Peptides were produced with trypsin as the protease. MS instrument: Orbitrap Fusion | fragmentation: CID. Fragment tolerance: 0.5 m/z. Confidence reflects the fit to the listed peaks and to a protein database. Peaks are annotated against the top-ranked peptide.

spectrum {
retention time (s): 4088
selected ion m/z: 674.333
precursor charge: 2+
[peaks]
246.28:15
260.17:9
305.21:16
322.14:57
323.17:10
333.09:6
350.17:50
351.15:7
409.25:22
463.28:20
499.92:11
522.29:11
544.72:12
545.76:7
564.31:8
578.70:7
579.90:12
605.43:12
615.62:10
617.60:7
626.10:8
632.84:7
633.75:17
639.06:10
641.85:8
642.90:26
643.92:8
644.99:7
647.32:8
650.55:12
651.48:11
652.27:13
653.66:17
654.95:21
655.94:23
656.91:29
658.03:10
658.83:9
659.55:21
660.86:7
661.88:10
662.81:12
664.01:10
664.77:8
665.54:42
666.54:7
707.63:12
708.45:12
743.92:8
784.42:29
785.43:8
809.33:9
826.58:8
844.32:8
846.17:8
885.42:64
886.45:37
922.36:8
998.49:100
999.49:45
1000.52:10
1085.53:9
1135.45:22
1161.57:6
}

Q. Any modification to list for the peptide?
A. The answer is yes: oxidation on M6.

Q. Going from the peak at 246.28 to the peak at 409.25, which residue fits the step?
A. Here the gap is 162.97, a match for tyrosine (Y) with its residue mass of 163.06.

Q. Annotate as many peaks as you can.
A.
  246.28 y2
  409.25 y3
  522.29 y4
  784.42 y6
  885.42 y7
  998.49 y8
  499.92 y8 2+
  1161.57 y9
  350.17 b2
  463.28 b3
  564.31 b4
  322.14 a2
  665.54 prec-H2O 2+
  351.15 b2 isotope
  785.43 y6 isotope
  886.45 y7 isotope
  999.49 y8 isotope

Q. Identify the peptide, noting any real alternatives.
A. WYLTDM(ox)LYAR
Probability correct: 0.99
Lower-ranked matches: none in contention

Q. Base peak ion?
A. It is y8 at m/z 998.49: the last 8 residues (LTDMLYAR), charge 1+.

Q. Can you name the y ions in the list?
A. y2, y3, y4, y6, y7, y8 and y9.

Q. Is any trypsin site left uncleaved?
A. None were missed.